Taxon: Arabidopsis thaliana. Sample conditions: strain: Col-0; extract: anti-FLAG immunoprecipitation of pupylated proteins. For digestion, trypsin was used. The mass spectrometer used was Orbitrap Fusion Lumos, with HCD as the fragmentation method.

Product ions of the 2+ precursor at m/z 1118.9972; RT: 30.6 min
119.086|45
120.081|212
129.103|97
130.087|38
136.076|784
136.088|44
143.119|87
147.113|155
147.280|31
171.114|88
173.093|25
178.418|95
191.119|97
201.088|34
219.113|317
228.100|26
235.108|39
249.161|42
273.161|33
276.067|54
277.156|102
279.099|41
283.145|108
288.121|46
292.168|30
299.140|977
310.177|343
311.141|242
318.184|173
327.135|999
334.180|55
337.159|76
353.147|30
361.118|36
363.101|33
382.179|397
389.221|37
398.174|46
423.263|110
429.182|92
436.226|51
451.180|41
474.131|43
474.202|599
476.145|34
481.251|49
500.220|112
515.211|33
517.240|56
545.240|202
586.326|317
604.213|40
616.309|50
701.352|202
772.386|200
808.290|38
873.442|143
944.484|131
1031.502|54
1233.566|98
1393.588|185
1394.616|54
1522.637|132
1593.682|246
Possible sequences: {"YYFAVAEC(+57.02)DSSATADYLYK": "99%"}
Modifications: carbamidomethylation on C8
Chemical formula: C102H141N21O34S
Theoretical neutral mass: 2235.9671 Da
Precursor error: +5.7 ppm
Order taken from the database: D9-S10
Matched peaks: {"120.081": "imm. F", "129.103": "y1-H2O", "130.087": "y1-NH3", "136.076": "imm. Y", "143.119": "int. AV-CO", "147.113": "y1", "171.114": "int. AV", "173.093": "int. AT", "191.119": "int. FA-CO", "201.088": "int. AE", "219.113": "int. FA", "249.161": "int. YL-CO", "276.067": "int. C(+57.02)D", "277.156": "int. YL", "279.099": "int. DY", "283.145": "int. YF-CO", "288.121": "int. TAD", "292.168": "y2-H2O", "299.140": "a2", "310.177": "y2", "311.141": "int. YF", "318.184": "int. FAV", "327.135": "b2", "361.118": "int. AEC(+57.02)", "382.179": "int. YFA", "389.221": "int. FAVA", "423.263": "y3", "451.180": "int. TADY", "474.202": "b3", "476.145": "int. AEC(+57.02)D", "545.240": "b4", "586.326": "y4", "701.352": "y5", "772.386": "y6", "873.442": "y7", "944.484": "y8", "1031.502": "y9", "1233.566": "y11", "1393.588": "y12", "1522.637": "y13", "1593.682": "y14"}